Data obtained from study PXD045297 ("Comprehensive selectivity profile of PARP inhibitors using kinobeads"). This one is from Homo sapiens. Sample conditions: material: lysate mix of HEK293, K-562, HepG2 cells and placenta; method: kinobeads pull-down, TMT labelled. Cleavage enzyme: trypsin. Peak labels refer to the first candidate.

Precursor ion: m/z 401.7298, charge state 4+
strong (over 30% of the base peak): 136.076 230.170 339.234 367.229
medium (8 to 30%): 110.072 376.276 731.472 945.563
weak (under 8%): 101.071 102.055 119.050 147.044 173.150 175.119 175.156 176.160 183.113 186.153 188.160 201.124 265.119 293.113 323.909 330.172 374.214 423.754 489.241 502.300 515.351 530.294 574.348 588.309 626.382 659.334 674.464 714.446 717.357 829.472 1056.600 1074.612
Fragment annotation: {"376.276": "y1", "731.472": "y4", "423.754": "y5^2", "945.563": "y6", "1074.612": "y7", "367.229": "b1", "530.294": "b2", "659.334": "b3", "330.172": "b3^2", "515.351": "y2-NH3", "714.446": "y4-NH3", "829.472": "y5-NH3", "1056.600": "y7-H2O", "339.234": "a1", "502.300": "a2", "265.119": "internal-YE-CO", "293.113": "internal-YE", "101.071": "imm(Q)", "102.055": "imm(E)", "110.072": "imm(H)", "136.076": "imm(Y)", "230.170": "intact tag"}
Proposed sequence: (+229.16)-HYEVDAQRK(+229.16)
P(correct): 0.99
Mods: a TMT 6/10/11-plex tag on the N-terminus and a TMT 6/10/11-plex tag on K9
Molecular formula: C65[13C]8H116N18[15N]2O20
Calculated monoisotopic mass: 1602.8884 Da
Precursor mass error: +1.1 ppm
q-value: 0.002
Protein match: Serine/threonine-protein kinase ULK3 (ULK3, Q6PHR2)
Cleavage: one end was not made by the enzyme
Order taken from the database: A6-R8